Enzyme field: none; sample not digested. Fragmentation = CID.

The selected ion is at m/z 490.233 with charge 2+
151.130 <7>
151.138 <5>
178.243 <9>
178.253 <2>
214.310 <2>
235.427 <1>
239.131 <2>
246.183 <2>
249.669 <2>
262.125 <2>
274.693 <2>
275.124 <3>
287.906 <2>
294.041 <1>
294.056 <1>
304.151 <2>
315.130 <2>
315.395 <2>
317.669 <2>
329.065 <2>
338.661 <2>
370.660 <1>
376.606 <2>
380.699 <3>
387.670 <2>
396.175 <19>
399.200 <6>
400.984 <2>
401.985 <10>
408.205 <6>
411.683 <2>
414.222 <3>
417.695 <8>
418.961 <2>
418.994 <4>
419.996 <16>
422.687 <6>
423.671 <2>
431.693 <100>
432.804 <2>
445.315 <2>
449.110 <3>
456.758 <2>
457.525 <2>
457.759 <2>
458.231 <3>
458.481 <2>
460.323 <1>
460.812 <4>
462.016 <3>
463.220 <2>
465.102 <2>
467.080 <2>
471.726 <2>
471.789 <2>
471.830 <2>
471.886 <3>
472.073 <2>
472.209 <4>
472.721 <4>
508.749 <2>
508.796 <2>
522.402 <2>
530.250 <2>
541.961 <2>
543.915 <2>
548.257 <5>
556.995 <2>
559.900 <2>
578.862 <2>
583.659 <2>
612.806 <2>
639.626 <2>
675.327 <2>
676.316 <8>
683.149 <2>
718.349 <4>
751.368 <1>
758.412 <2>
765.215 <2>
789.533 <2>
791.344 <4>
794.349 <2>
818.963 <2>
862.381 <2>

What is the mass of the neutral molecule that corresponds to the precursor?
978.451 Da, from (m/z − 1.00728) × 2.

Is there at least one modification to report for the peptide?
No, nothing to report.

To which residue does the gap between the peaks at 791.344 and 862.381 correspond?
That is a gap of 71.037, so it matches alanine (A) (residue mass 71.037).

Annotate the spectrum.
304.151 y3; 275.124 b2; 548.257 b5; 676.316 b6; 338.661 b6²⁺; 791.344 b7; 396.175 b7²⁺; 862.381 b8; 431.693 b8²⁺; 530.250 b5-H2O; 422.687 b8-H2O²⁺; 315.130 internal-QDA

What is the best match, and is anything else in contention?
- HHSSVQDAV, 95%

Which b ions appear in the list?
b2, b5, b6, b7 and b8.

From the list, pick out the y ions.
y3.

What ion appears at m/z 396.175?
The identity of the m/z 396.175 peak is b7²⁺: the first 7 residues (HHSSVQD), charge 2+.